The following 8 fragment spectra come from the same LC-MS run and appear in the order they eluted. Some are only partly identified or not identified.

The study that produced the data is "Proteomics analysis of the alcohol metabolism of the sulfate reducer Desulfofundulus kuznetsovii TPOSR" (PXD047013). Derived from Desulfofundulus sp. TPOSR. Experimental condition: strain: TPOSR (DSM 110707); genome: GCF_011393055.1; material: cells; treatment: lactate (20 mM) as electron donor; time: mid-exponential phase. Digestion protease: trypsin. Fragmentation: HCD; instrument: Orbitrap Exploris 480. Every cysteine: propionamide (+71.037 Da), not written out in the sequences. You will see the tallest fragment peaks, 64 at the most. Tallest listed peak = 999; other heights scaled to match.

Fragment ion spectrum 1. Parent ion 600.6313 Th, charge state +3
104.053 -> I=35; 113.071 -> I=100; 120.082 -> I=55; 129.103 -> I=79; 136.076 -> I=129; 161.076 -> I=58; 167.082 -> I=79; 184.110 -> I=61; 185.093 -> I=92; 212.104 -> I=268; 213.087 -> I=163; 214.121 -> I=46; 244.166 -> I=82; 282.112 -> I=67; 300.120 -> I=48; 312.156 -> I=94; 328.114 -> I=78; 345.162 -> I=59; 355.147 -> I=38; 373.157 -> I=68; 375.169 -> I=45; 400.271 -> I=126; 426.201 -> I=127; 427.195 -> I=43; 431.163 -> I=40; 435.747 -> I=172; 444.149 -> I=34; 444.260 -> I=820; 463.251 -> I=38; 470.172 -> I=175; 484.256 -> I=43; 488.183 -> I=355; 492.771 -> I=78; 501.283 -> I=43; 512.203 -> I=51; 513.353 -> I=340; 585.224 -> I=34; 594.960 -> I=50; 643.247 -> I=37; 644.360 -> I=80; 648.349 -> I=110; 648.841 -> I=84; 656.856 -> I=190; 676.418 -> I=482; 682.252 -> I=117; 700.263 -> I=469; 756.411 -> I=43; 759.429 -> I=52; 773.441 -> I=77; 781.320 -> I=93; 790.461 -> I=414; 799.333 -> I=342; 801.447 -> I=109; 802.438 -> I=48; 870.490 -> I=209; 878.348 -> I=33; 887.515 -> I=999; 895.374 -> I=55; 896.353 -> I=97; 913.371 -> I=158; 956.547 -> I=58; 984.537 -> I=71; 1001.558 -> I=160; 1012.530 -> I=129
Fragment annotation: y2+ +PK 244.166 | y3+ +R 400.271 | y4+ +I 513.353 | y5+ +Y 676.418 | y6+ +N 790.461 | y7+ +P 887.515 | y7++ 444.260 | y8+ +N 1001.558 | y8++ 501.283 | y11++ +PDV 656.856 | b4+ 373.157 | b5+ +D 488.183 | b7+ +PD 700.263 | b8+ +V 799.333 | b9+ +N 913.371 | y1-H2O+ 129.103 | y6-NH3+ 773.441 | y7-NH3+ 870.490 | y7-NH3++ 435.747 | y8-NH3+ 984.537 | y8-NH3++ 492.771 | y11-NH3++ 648.349 | b4-H2O+ 355.147 | b5-H2O+ 470.172 | b7-H2O+ 682.252 | b8-H2O+ 781.320 | b9-H2O+ 895.374 | b9-NH3+ 896.353 | a2+ 161.076 | a4+ 345.162 | p-NH3+++ 594.960 | internal TT[Dehydrated]-H2O 167.082 | internal NP-CO 184.110 | internal TT[Dehydrated] 185.093 | internal NP 212.104 | internal DP 213.087 | internal VN 214.121 | internal TT[Dehydrated]D-H2O 282.112 | internal TT[Dehydrated]D 300.120 | internal PDV 312.156 | internal DPD 328.114 | internal PNY 375.169 | internal PDVN 426.201 | internal MTT[Dehydrated]D 431.163 | Imm-M 104.053 | Imm-Y 136.076
Rank 1: GMTT[Dehydrated]DPDVNPNYIRPK
Est. probability: 40%
Not ruled out: GMT[Dehydrated]TDPDVNPNYIRPK (40%); GMTTD[Dehydrated]PDVNPNYIRPK (10%)

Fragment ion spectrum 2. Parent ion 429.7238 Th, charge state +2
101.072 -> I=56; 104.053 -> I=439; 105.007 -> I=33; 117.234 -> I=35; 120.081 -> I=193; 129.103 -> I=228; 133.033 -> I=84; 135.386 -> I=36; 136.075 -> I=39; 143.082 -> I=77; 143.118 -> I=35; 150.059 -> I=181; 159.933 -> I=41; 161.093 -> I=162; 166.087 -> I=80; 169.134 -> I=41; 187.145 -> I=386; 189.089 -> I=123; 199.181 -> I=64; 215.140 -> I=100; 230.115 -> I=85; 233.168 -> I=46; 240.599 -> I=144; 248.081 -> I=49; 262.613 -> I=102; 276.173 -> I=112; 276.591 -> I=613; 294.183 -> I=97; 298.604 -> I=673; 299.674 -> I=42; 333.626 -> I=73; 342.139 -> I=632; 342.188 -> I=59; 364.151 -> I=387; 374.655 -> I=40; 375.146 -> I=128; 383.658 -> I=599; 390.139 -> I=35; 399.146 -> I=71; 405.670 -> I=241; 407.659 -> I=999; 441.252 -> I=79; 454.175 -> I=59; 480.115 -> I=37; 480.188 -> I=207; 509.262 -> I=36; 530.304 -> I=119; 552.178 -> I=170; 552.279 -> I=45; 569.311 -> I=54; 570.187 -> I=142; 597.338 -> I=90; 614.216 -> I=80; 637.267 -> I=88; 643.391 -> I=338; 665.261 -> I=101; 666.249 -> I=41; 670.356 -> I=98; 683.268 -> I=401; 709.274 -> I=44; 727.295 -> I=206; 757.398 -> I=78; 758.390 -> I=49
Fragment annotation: y1+ +F 166.087 | y2+ +K 294.183 | y3+ +F 441.252 | y4+ +Q 569.311 | y5+ +T 670.356 | y6+ +S 757.398 | b2+ +TS 189.089 | y2-H2O+ 276.173 | y4-NH3+ 552.279 | a2+ 161.093 | Imm-Q 101.072 | Imm-F 120.081
Rank 1: TSTQFKF
Est. probability: 90%
Not ruled out: none
Error: +5.5 ppm; Matched intensity: 12%; Peptide ends: one end was not made by the enzyme

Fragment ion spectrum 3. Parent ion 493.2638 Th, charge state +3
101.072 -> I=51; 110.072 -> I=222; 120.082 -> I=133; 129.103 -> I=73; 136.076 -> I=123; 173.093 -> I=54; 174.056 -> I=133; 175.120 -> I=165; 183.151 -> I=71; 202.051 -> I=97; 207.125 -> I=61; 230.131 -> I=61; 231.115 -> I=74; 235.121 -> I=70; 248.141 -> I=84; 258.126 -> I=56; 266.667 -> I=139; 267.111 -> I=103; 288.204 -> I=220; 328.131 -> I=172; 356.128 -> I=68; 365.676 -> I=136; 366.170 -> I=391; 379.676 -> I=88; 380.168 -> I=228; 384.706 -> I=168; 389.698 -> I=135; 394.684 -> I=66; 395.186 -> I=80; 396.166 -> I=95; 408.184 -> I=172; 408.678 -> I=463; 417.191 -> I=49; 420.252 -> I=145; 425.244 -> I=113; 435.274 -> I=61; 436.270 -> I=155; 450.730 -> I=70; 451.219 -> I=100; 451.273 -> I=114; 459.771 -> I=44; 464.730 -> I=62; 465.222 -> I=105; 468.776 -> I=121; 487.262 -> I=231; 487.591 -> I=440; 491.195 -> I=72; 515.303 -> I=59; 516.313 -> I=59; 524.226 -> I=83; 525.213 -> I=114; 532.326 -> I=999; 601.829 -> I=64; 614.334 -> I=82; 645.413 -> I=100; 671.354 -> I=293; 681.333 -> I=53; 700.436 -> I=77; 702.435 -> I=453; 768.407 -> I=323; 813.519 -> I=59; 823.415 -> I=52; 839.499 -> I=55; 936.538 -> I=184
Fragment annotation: y1+ +R 175.120 | y3+ +IF 435.274 | y4+ +P 532.326 | y4++ 266.667 | y5+ +L 645.413 | y6+ +G 702.435 | y7+ +H 839.499 | y7++ 420.252 | y8+ +P 936.538 | y8++ 468.776 | y10++ +HE 601.829 | b7++ 417.191 | y4-NH3+ 515.303 | b2-H2O+ 258.126 | b3-H2O+ 395.186 | b3-NH3+ 396.166 | b4-H2O+ 524.226 | b4-NH3+ 525.213 | b6-H2O++ 379.676 | b6-NH3++ 380.168 | b7-H2O++ 408.184 | b7-NH3++ 408.678 | b8-H2O++ 464.730 | b8-NH3++ 465.222 | a1+ 101.072 | a2+ 248.141 | p-H2O+++ 487.262 | p-NH3+++ 487.591 | internal PH-CO 207.125 | internal PH 235.121 | internal HE 267.111 | Imm-H 110.072 | Imm-F 120.082
Rank 1: QFHEPHGLPIFR
Est. probability: 99%
Not ruled out: none
Error: +4.7 ppm; Matched intensity: 60%; Peptide ends: one end was not made by the enzyme

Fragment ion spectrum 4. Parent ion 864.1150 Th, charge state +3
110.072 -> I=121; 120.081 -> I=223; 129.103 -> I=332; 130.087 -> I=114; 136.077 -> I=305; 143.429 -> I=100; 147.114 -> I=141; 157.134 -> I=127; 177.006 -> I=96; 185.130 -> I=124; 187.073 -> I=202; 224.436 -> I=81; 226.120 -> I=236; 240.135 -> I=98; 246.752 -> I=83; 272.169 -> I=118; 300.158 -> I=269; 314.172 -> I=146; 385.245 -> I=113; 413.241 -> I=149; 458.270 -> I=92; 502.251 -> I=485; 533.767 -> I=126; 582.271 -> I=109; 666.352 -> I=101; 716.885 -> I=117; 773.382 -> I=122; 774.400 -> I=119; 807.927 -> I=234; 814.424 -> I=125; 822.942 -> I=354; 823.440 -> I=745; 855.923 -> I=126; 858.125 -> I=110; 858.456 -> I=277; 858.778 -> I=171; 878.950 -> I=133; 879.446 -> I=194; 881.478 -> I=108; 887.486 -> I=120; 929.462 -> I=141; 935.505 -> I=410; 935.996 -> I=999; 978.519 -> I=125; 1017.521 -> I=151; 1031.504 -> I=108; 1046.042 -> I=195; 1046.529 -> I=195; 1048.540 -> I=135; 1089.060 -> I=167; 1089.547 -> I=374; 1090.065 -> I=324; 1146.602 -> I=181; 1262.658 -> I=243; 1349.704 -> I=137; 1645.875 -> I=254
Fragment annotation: y4+ 458.270 | y7+ +GEE 773.382 | y9+ +FK 1048.540 | y13++ 716.885 | y14++ +D 774.400 | y15++ +P 822.942 | y17++ +PQ[Deamidated] 935.996 | y18++ +Y 1017.521 | y19++ +G 1046.042 | y20++ +S 1089.547 | b2+ +EG 187.073 | b3+ +L 300.158 | b4+ +I 413.241 | y9-NH3+ 1031.504 | y15-NH3++ 814.424 | y16-NH3++ 878.950 | b18-NH3++ 929.462 | a4+ 385.245 | p-H2O+++ 858.125 | Imm-F 120.081 | Imm-Y 136.077 | p-H2O+++ M+1 858.456 | y16-NH3++ M+1 879.446
Rank 1: EGLISGYPQ[Deamidated]PDGTLIFKGEEPVSR
Est. probability: 85%
Not ruled out: EGLISGYPQPDGTLIFKGEEPVSR as its M+1 isotope (5%)
Error: +10.4 ppm; Matched intensity: 44%

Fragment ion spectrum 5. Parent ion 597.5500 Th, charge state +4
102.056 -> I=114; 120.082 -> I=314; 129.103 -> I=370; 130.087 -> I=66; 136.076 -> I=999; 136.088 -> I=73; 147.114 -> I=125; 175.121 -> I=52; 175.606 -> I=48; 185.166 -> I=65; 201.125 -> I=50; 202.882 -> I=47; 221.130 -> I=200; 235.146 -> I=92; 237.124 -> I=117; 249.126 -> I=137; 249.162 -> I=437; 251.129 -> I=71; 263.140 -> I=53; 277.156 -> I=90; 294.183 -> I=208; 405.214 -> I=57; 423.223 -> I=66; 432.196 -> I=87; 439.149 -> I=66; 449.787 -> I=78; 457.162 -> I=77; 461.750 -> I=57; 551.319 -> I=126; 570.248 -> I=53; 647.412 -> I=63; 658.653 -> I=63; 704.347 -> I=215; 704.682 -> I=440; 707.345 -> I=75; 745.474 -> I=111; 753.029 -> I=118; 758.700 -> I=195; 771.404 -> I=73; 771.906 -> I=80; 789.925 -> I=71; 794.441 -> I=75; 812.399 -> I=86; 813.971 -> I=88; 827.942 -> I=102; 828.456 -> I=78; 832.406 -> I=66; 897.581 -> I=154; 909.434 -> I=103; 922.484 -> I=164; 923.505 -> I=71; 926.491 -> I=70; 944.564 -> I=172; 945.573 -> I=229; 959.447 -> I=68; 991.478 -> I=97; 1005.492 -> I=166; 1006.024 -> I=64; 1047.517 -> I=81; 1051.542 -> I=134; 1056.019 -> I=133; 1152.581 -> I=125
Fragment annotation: y1+ +K 147.114 | y2+ +F 294.183 | y3+ +E 423.223 | y4+ +K 551.319 | y7+ +EEL 922.484 | y7++ 461.750 | y8+ +E 1051.542 | y9+ +T 1152.581 | y11++ +NF 707.345 | y12++ +K 771.404 | y13++ +L 827.942 | y16++ +D[Dehydrated]EE 1005.492 | y17++ +T 1056.019 | y17+++ 704.347 | y18+++ +Y 758.700 | b2+ +IY 277.156 | b17++ 1047.517 | y1-H2O+ 129.103 | y1-NH3+ 130.087 | y3-H2O+ 405.214 | a2+ 249.162 | internal FT-CO 221.130 | internal FT 249.126 | internal TD[Dehydrated]EE 457.162 | Imm-E 102.056 | Imm-F 120.082 | Imm-Y 136.076 | y17+++ M+1 704.682 | y12++ M+1 771.906
Rank 1: IYTD[Dehydrated]EELKNFTEEELKEFK
Est. probability: 30%
Not ruled out: IYTDE[Dehydrated]ELKNFTEEELKEFK (25%); IYTDEE[Dehydrated]LKNFTEEELKEFK (25%); IYT[Dehydrated]DEELKNFTEEELKEFK (10%)

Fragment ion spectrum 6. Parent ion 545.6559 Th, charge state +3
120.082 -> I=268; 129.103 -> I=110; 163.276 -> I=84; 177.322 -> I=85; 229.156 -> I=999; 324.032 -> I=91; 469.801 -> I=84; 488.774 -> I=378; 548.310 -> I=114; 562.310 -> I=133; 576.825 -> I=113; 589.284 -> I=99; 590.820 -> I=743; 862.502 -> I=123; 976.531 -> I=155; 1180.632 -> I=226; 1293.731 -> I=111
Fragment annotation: y2+ +PI 229.156 | b7+ 862.502 | b8+ +N 976.531 | b8++ 488.774 | b9++ +F 562.310 | b10+ +G 1180.632 | b10++ 590.820 | Imm-F 120.082
Rank 1: IHRDNLINFGILPI
Est. probability: 70%
Not ruled out: IHRDNLINFGILPL (20%)

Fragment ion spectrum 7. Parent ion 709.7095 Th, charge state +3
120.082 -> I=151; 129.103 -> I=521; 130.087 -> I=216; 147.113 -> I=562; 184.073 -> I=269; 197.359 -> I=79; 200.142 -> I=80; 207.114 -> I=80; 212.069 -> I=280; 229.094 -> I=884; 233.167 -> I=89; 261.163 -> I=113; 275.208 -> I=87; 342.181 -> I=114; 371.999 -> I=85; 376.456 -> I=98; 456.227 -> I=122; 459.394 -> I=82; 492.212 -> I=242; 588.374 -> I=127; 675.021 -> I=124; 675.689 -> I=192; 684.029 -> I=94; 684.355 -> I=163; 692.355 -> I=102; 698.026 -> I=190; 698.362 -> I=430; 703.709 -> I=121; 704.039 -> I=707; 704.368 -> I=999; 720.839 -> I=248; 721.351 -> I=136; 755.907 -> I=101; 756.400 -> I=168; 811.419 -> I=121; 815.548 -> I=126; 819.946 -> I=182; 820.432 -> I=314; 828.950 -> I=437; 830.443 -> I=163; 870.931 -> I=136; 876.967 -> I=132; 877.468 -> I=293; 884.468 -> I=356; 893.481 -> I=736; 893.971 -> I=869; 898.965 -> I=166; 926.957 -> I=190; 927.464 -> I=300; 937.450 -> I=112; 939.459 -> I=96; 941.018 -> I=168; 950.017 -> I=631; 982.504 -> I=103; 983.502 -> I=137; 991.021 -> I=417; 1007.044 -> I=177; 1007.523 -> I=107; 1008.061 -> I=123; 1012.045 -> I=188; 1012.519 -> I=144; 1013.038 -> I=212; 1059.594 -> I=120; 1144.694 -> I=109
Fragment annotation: y1+ +K 147.113 | y2+ +K 275.208 | y5+ +EAL 588.374 | y7+ +KV 815.548 | y10+ +SLE 1144.694 | y14++ 828.950 | y15++ +E 893.481 | y16++ +I 950.017 | y17++ +N 1007.044 | b2+ +NN 229.094 | b3+ +I 342.181 | b7+ 830.443 | b12++ 720.839 | b16++ 926.957 | y1-H2O+ 129.103 | y1-NH3+ 130.087 | y14-H2O++ 819.946 | y14-NH3++ 820.432 | y15-H2O++ 884.468 | y16-H2O++ 941.018 | b2-NH3+ 212.069 | b17-NH3++ 982.504 | p-H2O+++ 703.709 | p-NH3+++ 704.039 | internal FI-CO 233.167 | internal FI 261.163 | Imm-F 120.082 | p-NH3+++ M+1 704.368 | b16++ M+1 927.464
Rank 1: NNIEFIVDSLEKVEALKK plus a calcium ion in place of two protons (+37.947 Da), site not determined
Est. probability: 90%
Not ruled out: none

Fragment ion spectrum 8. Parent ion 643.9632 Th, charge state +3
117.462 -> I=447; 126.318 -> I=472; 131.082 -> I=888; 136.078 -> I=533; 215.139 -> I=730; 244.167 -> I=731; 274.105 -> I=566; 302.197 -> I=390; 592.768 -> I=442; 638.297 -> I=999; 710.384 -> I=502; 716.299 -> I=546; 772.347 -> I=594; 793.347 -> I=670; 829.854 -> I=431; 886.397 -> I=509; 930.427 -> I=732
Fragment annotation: no assignments
Rank 1: no peptide assigned